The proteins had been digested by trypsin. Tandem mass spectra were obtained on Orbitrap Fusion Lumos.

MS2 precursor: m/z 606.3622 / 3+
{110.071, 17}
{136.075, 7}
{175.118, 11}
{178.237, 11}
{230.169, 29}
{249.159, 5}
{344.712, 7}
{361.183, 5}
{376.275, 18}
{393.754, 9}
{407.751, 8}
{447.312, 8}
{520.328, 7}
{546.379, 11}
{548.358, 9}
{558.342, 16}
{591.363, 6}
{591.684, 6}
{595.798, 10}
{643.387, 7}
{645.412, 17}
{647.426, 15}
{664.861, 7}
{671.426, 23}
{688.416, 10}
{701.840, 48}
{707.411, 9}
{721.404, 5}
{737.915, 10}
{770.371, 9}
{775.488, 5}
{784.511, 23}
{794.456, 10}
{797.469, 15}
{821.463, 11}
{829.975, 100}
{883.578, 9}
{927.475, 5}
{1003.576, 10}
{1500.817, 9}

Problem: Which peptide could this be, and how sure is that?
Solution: (+229.16)-ISVREPMQTGIK(+229.16)
Est. probability: 99%
Not ruled out: nothing close

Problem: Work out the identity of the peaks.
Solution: 376.275 = y1 +K(+229.16); 546.379 = y3 +GI; 647.426 = y4 +T; 775.488 = y5 +Q; 1003.576 = y7 +PM; 737.915 = y11 2+; 407.751 = b5 2+; 664.861 = b10 2+; 721.404 = b11 2+ +I; 797.469 = b5-NH3; 230.169 = cleaved tag

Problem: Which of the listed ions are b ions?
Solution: b5, b10 and b11.

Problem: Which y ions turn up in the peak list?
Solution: y1, y3, y4, y5, y7 and y11.